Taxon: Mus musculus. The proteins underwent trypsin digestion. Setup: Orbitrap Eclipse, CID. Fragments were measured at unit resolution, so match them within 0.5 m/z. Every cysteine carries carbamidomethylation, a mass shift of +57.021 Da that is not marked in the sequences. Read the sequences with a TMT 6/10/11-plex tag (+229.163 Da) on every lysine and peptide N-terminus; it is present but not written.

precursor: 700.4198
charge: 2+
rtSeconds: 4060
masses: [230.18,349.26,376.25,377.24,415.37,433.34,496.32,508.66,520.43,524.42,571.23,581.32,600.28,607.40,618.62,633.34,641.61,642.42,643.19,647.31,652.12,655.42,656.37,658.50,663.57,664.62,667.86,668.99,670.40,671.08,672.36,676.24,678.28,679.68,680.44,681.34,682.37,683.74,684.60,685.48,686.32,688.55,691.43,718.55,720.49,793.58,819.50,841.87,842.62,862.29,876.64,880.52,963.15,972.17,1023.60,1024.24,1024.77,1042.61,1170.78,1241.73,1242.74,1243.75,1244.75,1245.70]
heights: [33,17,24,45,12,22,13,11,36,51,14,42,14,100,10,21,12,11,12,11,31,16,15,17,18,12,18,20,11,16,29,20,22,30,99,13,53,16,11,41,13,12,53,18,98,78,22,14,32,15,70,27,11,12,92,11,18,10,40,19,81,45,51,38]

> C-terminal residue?
K (lysine).

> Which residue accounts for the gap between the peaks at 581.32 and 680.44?
Observed 99.12, residue mass 99.07, matched to valine (V).

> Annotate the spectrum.
376.25 [y1 +K] | 433.34 [y2 +G] | 520.43 [y3 +S] | 607.40 [y4 +S] | 720.49 [y5 +I] | 819.50 [y6 +V] | 876.64 [y7 +G] | 1023.60 [y8 +F] | 377.24 [b1 +F] | 524.42 [b2 +F] | 581.32 [b3 +G] | 680.44 [b4 +V] | 793.58 [b5 +I] | 880.52 [b6 +S] | 415.37 [y2-H2O] | 349.26 [a1] | 496.32 [a2] | 691.43 [parent-H2O^2] | 681.34 [b4 isotope]

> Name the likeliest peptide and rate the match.
FFGVISSGK
Match confidence: 0.99

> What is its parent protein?
Replication factor C subunit 1 (Rfc1, P35601), residues 6 to 14.

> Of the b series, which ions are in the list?
b1, b2, b3, b4, b5 and b6.

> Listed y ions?
y1, y2, y3, y4, y5, y6, y7 and y8.

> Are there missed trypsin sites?
No missed sites.